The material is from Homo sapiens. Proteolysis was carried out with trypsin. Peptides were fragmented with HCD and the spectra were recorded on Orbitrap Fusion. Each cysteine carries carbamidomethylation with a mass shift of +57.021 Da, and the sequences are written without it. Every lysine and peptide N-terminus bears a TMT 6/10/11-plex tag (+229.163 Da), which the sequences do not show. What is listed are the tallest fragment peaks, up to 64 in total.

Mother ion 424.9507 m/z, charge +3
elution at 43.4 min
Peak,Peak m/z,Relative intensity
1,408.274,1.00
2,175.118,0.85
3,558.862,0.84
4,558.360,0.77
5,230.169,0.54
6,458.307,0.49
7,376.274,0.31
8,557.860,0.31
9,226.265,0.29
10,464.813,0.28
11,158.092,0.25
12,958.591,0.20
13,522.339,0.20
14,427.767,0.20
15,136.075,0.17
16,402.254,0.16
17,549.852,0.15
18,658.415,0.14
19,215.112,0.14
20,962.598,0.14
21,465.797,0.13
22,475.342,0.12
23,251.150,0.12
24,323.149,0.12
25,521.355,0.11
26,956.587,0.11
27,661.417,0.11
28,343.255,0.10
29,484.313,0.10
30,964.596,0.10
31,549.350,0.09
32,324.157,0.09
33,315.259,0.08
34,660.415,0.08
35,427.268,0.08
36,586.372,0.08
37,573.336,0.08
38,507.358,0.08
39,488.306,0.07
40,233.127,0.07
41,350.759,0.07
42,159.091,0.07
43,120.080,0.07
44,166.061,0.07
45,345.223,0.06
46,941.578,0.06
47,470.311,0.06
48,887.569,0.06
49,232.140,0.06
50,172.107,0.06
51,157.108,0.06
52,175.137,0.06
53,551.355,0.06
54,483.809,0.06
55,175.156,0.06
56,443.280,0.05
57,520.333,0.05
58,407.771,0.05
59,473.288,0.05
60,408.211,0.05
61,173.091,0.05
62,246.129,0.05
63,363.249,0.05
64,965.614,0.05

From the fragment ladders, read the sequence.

Precursor at m/z 424.9507 and 3+, hence neutral mass 1271.830 Da.

With water plus a proton (19.018) as the starting point, the y ladder from the C-terminus reads:
y1 175.118: +156.100 = R
y2 232.140: +57.022 = G
y3 345.223: +113.083 = L/I
y4 458.307: +113.084 = L/I
y5 573.336: +115.029 = D
The last y ion falls 699.50 short of MH+, which corresponds to a gap consistent with K(+229.16) + L/I, after taking off the terminal +229.16

Combined: <699.50>DLLGR. These steps give only the mass of each gap. Read L as L or I.

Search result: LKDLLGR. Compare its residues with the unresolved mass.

699.50: [TMT6plex]-LK[TMT6plex], 699.505 by calculation
Calculated mass 1271.833 Da; observed 1271.830 Da.

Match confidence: 99%
Ion assignments: 157.11 -> y1-H2O, 158.09 -> y1-NH3, 175.12 -> y1, 215.11 -> y2-NH3, 230.17 -> whole tag, 232.14 -> y2, 315.26 -> a1, 343.26 -> b1, 345.22 -> y3, 350.76 -> b2++, 408.27 -> b3++, 458.31 -> y4, 464.81 -> b4++, 465.80 -> y6++, 521.36 -> b5++, 573.34 -> y5, 586.37 -> internal-KDL